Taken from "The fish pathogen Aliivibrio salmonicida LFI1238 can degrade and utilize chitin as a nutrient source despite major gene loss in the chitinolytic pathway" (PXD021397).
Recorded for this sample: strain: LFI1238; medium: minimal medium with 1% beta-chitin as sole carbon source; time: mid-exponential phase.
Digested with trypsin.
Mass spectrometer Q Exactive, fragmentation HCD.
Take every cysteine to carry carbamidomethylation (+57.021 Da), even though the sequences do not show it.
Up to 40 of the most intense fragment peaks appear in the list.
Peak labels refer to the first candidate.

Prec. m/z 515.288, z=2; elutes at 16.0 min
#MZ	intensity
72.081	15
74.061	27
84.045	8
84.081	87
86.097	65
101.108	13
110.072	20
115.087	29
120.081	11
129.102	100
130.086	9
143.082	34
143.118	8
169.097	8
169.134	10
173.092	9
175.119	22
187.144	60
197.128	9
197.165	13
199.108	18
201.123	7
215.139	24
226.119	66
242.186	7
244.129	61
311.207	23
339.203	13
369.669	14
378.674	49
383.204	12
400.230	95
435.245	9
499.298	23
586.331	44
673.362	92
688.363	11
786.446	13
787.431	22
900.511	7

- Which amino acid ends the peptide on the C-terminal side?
  The residue is arginine (R).

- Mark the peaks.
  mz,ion
72.081,Imm-V
74.061,Imm-T
86.097,Imm-L/I
115.087,a2
143.082,b2
169.097,PA internal
169.134,VP-CO internal
173.092,AT internal
175.119,y1
187.144,TL-CO internal
197.128,VP internal
201.123,LS internal
215.139,TL internal
226.119,b3-H2O
244.129,b3
339.203,b4-H2O
383.204,y4-NH3
400.230,y4
435.245,y9-H2O++
499.298,y5
586.331,y6
673.362,y7
786.446,y8

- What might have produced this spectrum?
  AATLSSVPAGR, 99%

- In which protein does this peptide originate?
  3-oxoacyl-[acyl-carrier-protein] reductase (fabG, B6EJ00), residues 199 to 209.

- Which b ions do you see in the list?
  b2 and b3.

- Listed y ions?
  y1, y4, y5, y6, y7 and y8.